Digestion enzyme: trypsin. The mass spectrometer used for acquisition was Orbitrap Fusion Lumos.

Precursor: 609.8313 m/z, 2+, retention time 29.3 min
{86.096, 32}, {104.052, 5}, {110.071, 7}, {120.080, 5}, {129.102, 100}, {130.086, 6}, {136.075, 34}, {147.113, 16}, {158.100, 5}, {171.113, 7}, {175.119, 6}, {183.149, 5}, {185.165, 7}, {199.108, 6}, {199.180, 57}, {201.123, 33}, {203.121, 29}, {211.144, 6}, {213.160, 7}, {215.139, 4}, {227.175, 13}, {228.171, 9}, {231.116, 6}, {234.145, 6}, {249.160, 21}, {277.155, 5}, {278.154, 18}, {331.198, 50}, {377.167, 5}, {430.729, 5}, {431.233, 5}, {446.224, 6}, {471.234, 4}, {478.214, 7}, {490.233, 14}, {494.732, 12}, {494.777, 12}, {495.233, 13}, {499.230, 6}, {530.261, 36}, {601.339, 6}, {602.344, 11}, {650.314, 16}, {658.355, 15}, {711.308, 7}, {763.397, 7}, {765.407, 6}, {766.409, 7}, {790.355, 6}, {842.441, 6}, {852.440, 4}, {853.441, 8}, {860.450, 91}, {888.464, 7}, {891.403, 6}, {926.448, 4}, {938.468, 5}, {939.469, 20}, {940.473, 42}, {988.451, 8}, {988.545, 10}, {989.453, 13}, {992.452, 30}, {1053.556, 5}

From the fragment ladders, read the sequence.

At charge 2+, a precursor m/z of 609.8313 gives a neutral mass of 1217.648 Da.

Starting from water plus a proton (19.018), the y series reads from the C-terminus:
y1 147.113: +128.095 = K
y2 234.145: +87.032 = S
y3 331.198: +97.053 = P
y4 446.224: +115.026 = D
y6 650.314: +204.090 = maybe F + G; order not shown
y7 763.397: +113.083 = L/I
y8 860.450: +97.053 = P
y9 988.545: +128.095 = K
The gap from the last y ion to the whole peptide (MH+) is 230.11, which corresponds to maybe M + V; order not shown

The b ladder begins at 1.007 (a proton) and is read from the N-terminus:
b2 231.116: +230.109 = maybe E + T, or M + V; order not shown
b(n) 888.464: +657.348 = a gap (residues unknown)
The gap from the last b ion to the whole peptide (MH+, less water) is 312.18, which corresponds to a gap (residues unknown)

So far the sequence reads <230.109>KPL<204.090>DPSK, with masses in place of the unread parts. L stands for leucine or isoleucine, which have the same mass.

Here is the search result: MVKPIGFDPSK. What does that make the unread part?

230.109 = MV (calculated 230.109)
204.090 = GF (calculated 204.090)
The peptide's calculated mass is 1217.648 Da.

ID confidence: 99%
Annotated peaks:
86.096  immonium L/I
104.052  immonium M
120.080  immonium F
129.102  y1-H2O
130.086  y1-NH3
147.113  y1
203.121  a2
231.116  b2
234.145  y2
331.198  y3
430.729  y8(2+)
431.233  y8(2+) isotope
446.224  y4
494.777  y9(2+)
530.261  int PIGFD
650.314  y6
763.397  y7
842.441  y8-H2O
860.450  y8
888.464  b8
988.545  y9
Likely co-fragmented peptide: DLPTYHPDMK, 2+, precursor 608.79. Ions: y2 278.154, y4 490.233, y6 790.355, y7 891.403, y8 988.451